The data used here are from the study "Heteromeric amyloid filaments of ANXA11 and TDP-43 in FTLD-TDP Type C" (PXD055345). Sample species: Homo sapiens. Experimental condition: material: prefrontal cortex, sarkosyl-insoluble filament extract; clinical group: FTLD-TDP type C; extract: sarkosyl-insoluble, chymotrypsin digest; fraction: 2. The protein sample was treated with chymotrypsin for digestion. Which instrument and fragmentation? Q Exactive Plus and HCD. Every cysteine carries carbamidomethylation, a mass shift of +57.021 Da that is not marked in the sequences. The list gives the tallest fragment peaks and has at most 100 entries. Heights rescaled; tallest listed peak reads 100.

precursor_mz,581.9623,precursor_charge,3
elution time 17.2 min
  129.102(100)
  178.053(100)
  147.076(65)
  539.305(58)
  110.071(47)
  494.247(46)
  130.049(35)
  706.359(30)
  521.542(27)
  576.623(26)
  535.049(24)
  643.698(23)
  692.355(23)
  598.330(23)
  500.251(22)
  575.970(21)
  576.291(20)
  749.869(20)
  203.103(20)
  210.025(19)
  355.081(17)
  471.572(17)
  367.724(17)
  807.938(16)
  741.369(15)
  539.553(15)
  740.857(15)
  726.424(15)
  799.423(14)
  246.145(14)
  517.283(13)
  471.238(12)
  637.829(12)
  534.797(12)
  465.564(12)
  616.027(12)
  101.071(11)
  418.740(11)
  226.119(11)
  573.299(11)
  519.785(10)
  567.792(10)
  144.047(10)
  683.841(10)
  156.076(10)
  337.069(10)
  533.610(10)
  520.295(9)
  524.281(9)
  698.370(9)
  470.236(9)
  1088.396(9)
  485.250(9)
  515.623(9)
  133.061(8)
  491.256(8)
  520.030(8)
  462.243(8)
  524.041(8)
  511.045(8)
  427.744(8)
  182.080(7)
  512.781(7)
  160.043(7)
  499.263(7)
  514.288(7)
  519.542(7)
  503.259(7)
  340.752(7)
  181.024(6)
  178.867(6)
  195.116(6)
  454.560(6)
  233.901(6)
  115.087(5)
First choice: VRDQVKQQYEHSVQ
Confidence in the match: 0.99
Mods: none
Calculated monoisotopic mass: 1742.8700 Da
Precursor error: -2.8 ppm
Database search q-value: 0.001
Organism: Homo sapiens
Termini: one end was not made by the enzyme
Peaks accounted for:
147.08  y1
110.07  imm. H
130.05  y1-NH3
706.36  b11 2+
576.62  prec-NH3 3+ isotope
598.33  b5
576.29  prec-NH3 3+
749.87  b12 2+
741.37  b12-NH3 2+
740.86  b12-H2O 2+
726.42  b6
246.15  y2
637.83  b10 2+
101.07  imm. Q
418.74  b7-H2O 2+
573.30  b9 2+
470.24  y4
427.74  b7 2+
499.26  b4